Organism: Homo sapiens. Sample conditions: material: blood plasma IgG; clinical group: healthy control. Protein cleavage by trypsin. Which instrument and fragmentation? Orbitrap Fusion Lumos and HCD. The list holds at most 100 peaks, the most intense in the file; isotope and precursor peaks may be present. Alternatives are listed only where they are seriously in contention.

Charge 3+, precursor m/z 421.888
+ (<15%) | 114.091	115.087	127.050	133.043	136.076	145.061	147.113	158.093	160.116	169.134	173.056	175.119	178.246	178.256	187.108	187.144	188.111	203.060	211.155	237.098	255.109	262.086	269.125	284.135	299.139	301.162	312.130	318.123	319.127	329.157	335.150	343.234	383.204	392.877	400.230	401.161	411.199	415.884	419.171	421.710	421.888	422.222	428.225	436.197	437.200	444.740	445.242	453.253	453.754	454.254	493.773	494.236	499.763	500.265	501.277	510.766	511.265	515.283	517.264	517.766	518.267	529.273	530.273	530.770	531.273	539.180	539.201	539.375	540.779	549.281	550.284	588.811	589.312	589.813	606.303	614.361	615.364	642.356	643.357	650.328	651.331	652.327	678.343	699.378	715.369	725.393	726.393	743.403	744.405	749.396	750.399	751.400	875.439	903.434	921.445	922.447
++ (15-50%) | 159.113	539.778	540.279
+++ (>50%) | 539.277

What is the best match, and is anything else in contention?
1. SVGDRVTITC(cam)R - 0.99

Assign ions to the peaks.
133.043  immonium C(cam)
145.061  int(GD-CO)
158.093  y1-NH3
159.113  a2
160.116  a2 isotope
173.056  int(GD)
175.119  y1
187.108  b2
188.111  b2 isotope
262.086  int(TC(cam))
318.123  y2-NH3
319.127  y2-NH3 isotope
329.157  int(GDR)
335.150  y2
392.877  y10 3+
415.884  p-H2O 3+
419.171  y3-NH3
421.888  p 3+
422.222  p 3+ isotope
428.225  int(VGDR)
436.197  y3
437.200  y3 isotope
444.740  y7-NH3 2+
445.242  y7-NH3 2+ isotope
453.253  y7 2+
453.754  y7 2+ isotope
454.254  y7 2+ 2nd isotope
510.766  y8 2+
511.265  y8 2+ isotope
530.273  y9-H2O 2+
530.770  y9-H2O 2+ isotope
531.273  y4-H2O
539.277  y9 2+
539.778  y9 2+ isotope
540.279  y9 2+ 2nd isotope
540.779  y9 2+ 3rd isotope
549.281  y4
550.284  y4 isotope
588.811  y10 2+
589.312  y10 2+ isotope
589.813  y10 2+ 2nd isotope
650.328  y5
651.331  y5 isotope
715.369  b7
749.396  y6
750.399  y6 isotope
751.400  y6 2nd isotope